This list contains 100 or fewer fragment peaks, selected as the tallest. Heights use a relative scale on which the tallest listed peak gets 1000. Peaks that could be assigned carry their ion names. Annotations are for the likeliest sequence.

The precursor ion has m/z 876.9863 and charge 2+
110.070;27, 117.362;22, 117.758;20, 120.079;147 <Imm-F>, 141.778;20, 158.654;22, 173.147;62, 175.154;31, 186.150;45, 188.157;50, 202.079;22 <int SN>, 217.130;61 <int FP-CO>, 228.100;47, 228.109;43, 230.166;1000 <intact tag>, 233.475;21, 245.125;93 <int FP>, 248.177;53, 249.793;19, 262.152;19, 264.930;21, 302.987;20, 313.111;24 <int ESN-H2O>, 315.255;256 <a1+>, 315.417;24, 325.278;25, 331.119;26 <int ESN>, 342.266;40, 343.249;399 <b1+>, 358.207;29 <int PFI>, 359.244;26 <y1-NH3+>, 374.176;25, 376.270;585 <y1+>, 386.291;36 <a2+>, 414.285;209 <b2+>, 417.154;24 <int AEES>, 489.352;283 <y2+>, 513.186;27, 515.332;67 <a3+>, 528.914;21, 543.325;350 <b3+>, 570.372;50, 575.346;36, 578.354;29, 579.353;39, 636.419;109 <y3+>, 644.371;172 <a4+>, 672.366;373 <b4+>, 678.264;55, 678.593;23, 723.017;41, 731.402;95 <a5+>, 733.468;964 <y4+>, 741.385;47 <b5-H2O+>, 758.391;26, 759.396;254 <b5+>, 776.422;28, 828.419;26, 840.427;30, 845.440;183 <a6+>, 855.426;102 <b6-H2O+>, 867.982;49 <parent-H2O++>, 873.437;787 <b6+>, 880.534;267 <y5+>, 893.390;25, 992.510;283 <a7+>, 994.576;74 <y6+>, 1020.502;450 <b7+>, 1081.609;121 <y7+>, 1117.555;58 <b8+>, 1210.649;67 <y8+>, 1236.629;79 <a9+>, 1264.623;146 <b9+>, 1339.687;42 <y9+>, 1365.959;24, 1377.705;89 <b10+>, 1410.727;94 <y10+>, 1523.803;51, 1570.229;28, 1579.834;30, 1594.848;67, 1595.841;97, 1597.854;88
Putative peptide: [+229.1629]-IAEESNFPFIK[+229.1629] - 0.99
Modifications: a TMT 6/10/11-plex tag on the N-terminus and a TMT 6/10/11-plex tag on K11
Explained intensity: 85%
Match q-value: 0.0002
Protein: Vesicle-fusing ATPase (Nsf, P46460)
Organism: Mus musculus
Precursor neutral mass: 1751.958 Da
Residues whose order the peaks leave open: none

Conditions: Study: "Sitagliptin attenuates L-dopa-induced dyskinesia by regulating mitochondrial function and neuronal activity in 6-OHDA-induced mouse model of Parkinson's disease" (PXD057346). The sample analysed here came from Mus musculus. Digested with trypsin. Fragment spectra were generated by HCD and measured on Orbitrap Exploris 240.